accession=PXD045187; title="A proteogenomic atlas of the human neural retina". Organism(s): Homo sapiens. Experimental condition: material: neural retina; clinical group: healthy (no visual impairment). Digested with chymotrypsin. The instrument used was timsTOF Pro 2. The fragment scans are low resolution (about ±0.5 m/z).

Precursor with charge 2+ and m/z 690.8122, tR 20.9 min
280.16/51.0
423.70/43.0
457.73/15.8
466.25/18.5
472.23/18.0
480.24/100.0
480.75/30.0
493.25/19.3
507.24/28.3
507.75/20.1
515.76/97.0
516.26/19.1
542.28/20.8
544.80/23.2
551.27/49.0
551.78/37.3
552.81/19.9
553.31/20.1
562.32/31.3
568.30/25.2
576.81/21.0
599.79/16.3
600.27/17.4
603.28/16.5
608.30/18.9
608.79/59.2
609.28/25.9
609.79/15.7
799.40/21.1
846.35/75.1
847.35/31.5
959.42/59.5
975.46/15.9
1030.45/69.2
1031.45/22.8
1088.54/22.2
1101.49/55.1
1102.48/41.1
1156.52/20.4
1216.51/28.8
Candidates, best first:
1. AC[+57.0215]EKNENLAANF (very strong)
Modified residues: carbamidomethylation on C2 | Chemical formula: C57H89N17O21S | Calculated mass: 1379.6140 Da | Precursor error: -3.0 ppm | Share of listed intensity explained: 56% | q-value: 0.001
Peaks accounted for: 280.16 y2, 423.70 b7²⁺, 472.23 b4-NH3, 480.24 b8²⁺, 515.76 b9²⁺, 551.27 b10²⁺, 603.28 b5, 608.30 b11²⁺, 846.35 b7, 847.35 b7 isotope, 959.42 b8, 1030.45 b9, 1031.45 b9 isotope, 1101.49 b10, 1102.48 b10 isotope